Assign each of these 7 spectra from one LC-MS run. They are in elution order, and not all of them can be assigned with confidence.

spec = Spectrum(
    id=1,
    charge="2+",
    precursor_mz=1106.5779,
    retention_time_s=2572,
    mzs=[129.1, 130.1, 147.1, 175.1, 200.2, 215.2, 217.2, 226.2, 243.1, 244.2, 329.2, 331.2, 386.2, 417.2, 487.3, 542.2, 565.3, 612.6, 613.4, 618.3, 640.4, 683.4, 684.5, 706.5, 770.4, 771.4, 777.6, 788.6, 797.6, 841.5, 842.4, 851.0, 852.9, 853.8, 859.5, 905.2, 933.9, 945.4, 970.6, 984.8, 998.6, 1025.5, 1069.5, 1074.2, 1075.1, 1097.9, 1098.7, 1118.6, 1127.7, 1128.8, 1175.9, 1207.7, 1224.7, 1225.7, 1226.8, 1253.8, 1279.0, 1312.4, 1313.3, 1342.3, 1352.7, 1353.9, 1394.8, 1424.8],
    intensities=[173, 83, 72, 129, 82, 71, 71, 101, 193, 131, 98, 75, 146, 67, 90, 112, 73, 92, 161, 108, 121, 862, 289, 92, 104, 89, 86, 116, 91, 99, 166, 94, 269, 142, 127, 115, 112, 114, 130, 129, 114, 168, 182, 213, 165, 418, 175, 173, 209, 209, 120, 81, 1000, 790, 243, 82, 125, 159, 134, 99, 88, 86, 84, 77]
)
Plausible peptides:
#1 STVDNTGLAQPPPHIPVTPNR with an M+1 precursor, probability 0.90
#2 STVDNTGLAQ[+0.9840]PPPHIPVTPNR, probability 0.10
Marked peaks (best match): y1 (175.1) | y3 (386.2) | y4 (487.3) | b6 (618.3) | y6 (683.4) | y6 isotope (684.5) | b8-H2O (770.4) | b8 (788.6) | y15++ (797.6) | b9-H2O (841.5) | b9-NH3 (842.4) | b9 (859.5) | y17++ (905.2) | b10-NH3 (970.6) | y10 (1127.7) | y11-NH3 (1207.7) | y11 (1224.7) | y11 isotope (1225.7) | y12 (1352.7) | y12 isotope (1353.9)

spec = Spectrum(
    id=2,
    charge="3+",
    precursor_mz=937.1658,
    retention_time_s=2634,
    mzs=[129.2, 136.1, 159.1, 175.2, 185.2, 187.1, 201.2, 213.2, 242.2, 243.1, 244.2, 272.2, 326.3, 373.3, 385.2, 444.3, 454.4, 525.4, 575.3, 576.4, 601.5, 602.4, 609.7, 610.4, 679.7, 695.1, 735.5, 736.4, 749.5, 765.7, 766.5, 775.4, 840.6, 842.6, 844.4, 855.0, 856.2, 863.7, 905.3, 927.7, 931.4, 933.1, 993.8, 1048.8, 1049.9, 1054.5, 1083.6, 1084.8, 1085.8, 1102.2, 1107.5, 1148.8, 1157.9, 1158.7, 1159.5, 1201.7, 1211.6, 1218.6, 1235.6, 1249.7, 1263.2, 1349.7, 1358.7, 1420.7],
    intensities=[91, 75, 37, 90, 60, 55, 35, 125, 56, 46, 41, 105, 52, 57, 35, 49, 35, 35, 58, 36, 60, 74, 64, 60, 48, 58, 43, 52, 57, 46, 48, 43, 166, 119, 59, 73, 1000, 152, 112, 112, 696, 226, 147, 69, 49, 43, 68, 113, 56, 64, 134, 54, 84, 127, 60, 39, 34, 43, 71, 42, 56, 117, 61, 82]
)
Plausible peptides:
#1 QDLRAEEQLPPLLSPPSPSTPHSRR with an M+1 precursor, probability 0.90
Marked peaks: y1 (175.2) | y6-H2O (735.5) | y7 (840.6) | b7 (842.6) | y23+++ (856.2) | y16++ (863.7) | b17-H2O++ (927.7) | y19++ (1048.8) | b9 (1083.6) | y21++ (1148.8) | y11-NH3 (1201.7) | y11 (1218.6)

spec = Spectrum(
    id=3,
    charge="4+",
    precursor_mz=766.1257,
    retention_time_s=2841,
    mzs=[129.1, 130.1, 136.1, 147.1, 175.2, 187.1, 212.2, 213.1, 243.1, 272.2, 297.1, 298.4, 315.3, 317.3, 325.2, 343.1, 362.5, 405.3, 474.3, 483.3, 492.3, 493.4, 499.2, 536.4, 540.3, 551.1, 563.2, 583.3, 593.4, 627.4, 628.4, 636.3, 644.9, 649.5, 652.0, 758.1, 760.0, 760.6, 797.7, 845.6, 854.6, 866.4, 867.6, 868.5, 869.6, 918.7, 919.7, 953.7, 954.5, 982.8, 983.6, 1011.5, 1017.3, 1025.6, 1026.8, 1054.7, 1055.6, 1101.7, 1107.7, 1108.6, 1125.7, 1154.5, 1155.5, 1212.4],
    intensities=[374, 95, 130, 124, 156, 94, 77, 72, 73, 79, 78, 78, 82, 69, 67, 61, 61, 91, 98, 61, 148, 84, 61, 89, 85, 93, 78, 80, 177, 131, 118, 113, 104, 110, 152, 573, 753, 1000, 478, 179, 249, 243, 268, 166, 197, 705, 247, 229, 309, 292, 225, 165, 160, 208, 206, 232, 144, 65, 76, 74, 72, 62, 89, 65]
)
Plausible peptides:
#1 SGQERPAPWRESLVLEAGSGSEGSTSVMR with an M+1 precursor, probability 0.90
#2 SGQ[+0.9840]ERPAPWRESLVLEAGSGSEGSTSVMR, probability 0.05
Marked peaks (best match): y1 (175.2) | y5++ (297.1) | y3 (405.3) | y4-H2O (474.3) | y4 (492.3) | b5-H2O (540.3) | b10++ (583.3) | y5 (593.4) | a6 (627.4) | b14++ (797.7) | y8 (866.4) | b16++ (918.7) | b17++ (954.5) | b18++ (982.8) | b19-H2O++ (1017.3) | b20++ (1054.7) | y12 (1154.5)

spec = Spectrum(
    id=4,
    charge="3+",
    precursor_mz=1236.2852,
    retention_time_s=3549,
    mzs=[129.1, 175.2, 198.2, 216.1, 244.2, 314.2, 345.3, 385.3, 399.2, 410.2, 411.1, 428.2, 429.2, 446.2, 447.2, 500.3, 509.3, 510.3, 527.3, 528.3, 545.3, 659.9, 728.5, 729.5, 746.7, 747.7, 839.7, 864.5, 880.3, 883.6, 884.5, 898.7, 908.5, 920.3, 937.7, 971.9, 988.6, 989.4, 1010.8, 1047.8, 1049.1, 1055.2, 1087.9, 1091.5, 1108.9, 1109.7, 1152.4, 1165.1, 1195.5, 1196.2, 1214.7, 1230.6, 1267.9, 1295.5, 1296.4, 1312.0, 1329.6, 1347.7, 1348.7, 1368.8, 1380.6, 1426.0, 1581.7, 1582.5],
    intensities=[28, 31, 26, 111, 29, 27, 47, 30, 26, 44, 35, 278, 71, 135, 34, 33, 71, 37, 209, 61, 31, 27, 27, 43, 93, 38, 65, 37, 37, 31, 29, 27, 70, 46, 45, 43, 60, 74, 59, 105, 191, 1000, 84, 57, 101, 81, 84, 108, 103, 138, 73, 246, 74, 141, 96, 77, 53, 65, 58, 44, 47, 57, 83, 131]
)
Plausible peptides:
#1 NTETVPSQNNSGSSSPVFN[+0.9840]FRHPLLSPGGPQSPLR, probability 0.45
#2 NTETVPSQNNSGSSSPVFNFRHPLLSPGGPQSPLR with an M+1 precursor, probability 0.25
#3 NTETVPSQNNSGSSSPVFNFR[+0.9840]HPLLSPGGPQSPLR, probability 0.05
Marked peaks (best match): y1 (175.2) | b2-H2O (198.2) | b2 (216.1) | b3 (345.3) | y3 (385.3) | b4-H2O (428.2) | b4 (446.2) | b4 isotope (447.2) | b5-H2O (527.3) | b5 (545.3) | y13++ (659.9) | y14++ (728.5) | b7 (729.5) | y9 (908.5) | y17++ (937.7) | y30+++ (1055.2) | y31+++ (1087.9) | y11 or y20++ (1108.9) | y21++ (1152.4) | b22++ (1195.5) | y22++ (1196.2) | y25++ (1312.0) | b25-H2O++ (1347.7) | y26++ (1368.8) | y27++ (1426.0) | y30++ (1581.7)

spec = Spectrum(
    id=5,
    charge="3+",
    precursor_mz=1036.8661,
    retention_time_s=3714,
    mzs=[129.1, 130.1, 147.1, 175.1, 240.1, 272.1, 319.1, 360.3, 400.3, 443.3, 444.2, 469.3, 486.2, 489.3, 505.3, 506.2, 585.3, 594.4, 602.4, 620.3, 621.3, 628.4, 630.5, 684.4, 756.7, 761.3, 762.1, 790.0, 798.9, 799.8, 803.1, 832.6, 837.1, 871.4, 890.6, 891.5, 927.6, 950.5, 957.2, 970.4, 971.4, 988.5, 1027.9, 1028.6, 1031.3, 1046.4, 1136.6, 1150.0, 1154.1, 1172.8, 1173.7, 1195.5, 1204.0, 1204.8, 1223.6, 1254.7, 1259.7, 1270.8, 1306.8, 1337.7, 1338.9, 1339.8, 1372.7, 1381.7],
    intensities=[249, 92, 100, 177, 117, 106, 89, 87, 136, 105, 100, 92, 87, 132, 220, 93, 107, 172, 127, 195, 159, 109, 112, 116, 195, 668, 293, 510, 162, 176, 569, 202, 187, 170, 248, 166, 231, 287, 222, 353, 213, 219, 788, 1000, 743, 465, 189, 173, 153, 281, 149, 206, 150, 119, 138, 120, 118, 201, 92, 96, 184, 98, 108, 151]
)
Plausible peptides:
#1 FAVNHDEKLDLNDSKWEDIHVITGALK with an M+1 precursor, probability 0.95
Marked peaks: y1-H2O (129.1) | y1 (147.1) | y5 (489.3) | b10++ or y6-NH3 (585.3) | y6 (602.4) | b6 or y7-NH3 (684.4) | b13++ (756.7) | y14-H2O++ (790.0) | y14++ (798.9) | b14++ (799.8) | b20+++ or y21-H2O+++ (803.1) | b16++ (957.2) | y17++ (970.4) | y18++ (1027.9) | a11 (1254.7) | y23++ (1338.9) | y12 (1381.7)

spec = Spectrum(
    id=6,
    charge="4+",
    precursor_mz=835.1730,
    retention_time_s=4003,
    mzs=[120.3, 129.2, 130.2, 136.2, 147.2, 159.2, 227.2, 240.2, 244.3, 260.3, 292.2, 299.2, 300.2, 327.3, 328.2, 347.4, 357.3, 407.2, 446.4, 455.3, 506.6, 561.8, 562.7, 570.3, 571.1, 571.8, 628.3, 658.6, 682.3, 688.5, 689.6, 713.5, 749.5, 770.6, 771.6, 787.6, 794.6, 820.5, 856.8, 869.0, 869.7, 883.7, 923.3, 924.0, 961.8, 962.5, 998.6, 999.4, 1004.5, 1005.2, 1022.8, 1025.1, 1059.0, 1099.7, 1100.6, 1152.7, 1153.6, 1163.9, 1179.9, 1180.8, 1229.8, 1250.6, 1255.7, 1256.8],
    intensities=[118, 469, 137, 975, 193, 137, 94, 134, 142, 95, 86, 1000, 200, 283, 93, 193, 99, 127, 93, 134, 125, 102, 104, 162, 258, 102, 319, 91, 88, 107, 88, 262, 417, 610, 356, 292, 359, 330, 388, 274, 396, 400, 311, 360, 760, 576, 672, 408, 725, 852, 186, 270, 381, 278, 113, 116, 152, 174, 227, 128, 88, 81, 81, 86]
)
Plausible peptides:
#1 YYQDYFVGKEHANYFGVDEKLGPVAVSIK with an M+1 precursor, probability 0.95
Marked peaks: imm. F (120.3) | y1-H2O (129.2) | imm. Y (136.2) | y1 (147.2) | y2 (260.3) | a2 (299.2) | b2 (327.3) | y3 (347.4) | y7++ (357.3) | y4 (446.4) | b3 (455.3) | y10++ (506.6) | b4 (570.3) | y11++ (571.1) | y19+++ (682.3) | y7 (713.5) | y8 (770.6) | y8 isotope (771.6) | b21+++ (856.8) | y24+++ (869.0) | y9 (883.7) | y25+++ (923.3) | y26+++ (961.8) | y27+++ (1004.5) | y19++ (1022.8) | y28+++ (1059.0) | b19++ (1163.9) | y22++ (1179.9) | y12 (1255.7)

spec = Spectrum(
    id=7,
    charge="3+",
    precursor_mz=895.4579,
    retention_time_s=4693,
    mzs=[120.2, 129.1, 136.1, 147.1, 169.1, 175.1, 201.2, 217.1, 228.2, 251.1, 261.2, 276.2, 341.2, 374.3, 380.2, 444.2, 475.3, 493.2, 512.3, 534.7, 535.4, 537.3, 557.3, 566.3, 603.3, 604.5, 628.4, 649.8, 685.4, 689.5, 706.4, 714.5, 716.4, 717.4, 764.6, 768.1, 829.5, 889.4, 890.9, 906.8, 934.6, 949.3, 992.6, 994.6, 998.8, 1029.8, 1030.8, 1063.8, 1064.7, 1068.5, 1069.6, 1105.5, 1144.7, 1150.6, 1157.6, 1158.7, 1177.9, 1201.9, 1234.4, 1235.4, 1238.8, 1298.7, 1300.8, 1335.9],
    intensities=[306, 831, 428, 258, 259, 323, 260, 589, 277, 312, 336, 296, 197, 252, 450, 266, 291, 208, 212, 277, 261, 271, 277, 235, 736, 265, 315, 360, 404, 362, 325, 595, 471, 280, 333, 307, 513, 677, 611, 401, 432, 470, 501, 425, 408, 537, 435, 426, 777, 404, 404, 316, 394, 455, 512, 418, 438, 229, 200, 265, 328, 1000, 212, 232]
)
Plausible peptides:
#1 SELNLMVEKMDHVYGLSTVYLNK with an M+1 precursor, probability 0.99
Marked peaks: y1-H2O (129.1) | imm. Y (136.1) | y1 (147.1) | b2 (217.1) | y2 (261.2) | y3 (374.3) | b4 (444.2) | y4 (537.3) | b5 (557.3) | b17+++ (649.8) | b12++ (714.5) | prec-H2O+++ (889.4) | y16++ (949.3) | y9 (994.6) | y17++ (998.8) | y10 (1157.6) | y10 isotope (1158.7) | y20++ (1177.9) | y21++ (1234.4) | y22++ (1298.7)

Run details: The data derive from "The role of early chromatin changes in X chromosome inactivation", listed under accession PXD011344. The biological source of the sample is Mus musculus. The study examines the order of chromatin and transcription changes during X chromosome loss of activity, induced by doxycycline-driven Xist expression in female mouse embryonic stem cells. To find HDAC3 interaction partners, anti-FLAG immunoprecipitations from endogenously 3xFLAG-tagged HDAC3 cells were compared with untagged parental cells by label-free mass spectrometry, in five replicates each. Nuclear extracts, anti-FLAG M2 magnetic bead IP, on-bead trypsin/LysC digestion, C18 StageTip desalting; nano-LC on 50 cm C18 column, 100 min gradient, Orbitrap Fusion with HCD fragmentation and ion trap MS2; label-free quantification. The sample: strain: TX1072 female embryonic stem cell line or derived clone; material: embryonic stem cell nuclear extract; extract: anti-FLAG immunoprecipitation, on-bead digest. The proteins were cleaved with trypsin. Instrument: Orbitrap Fusion; fragmentation: HCD. The fragment scans are low resolution (about ±0.5 m/z).